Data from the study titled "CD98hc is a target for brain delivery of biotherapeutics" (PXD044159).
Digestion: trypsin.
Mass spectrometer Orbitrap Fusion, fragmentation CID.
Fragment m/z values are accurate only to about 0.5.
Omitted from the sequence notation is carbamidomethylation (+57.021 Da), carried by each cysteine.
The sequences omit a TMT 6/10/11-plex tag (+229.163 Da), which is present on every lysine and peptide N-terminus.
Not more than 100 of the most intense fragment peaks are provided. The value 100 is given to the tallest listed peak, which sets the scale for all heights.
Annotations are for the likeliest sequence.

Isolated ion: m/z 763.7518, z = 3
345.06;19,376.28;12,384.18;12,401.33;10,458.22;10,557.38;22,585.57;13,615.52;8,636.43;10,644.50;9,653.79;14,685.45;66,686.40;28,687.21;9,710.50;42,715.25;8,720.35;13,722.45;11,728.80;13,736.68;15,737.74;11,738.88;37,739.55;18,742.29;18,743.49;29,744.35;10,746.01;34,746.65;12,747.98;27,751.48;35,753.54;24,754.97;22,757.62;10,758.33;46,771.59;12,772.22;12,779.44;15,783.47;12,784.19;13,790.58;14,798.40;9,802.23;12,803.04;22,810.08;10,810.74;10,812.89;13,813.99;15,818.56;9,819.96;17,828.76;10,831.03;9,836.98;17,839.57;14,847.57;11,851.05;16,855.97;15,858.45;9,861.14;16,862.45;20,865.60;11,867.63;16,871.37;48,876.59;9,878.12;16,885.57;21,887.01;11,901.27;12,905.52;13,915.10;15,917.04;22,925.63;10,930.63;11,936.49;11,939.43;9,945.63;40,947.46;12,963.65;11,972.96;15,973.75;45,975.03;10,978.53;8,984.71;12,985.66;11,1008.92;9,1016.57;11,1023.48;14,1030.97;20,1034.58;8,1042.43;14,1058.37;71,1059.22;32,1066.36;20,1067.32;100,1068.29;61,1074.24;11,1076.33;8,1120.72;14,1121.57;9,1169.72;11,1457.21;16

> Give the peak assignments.
b1+ at 345.06, y3-NH3+ at 384.18, y3+ at 401.33, b2+ at 458.22, b3+ at 557.38, b8++ at 585.57, b4+ at 685.45, b4+ isotope at 686.40, y4+ at 758.33, y12++ at 803.04, b5+ at 871.37, y15++ at 972.96, b6+ or b14-H2O++ at 984.71, b15++ at 1058.37, y8+ at 1120.72, y8+ isotope at 1121.57, b8+ at 1169.72

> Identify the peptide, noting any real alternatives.
DIVQWLNASSGMKPER (confident, 99%)

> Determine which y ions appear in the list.
y3, y4, y8, y12 and y15.

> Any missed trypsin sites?
Zero.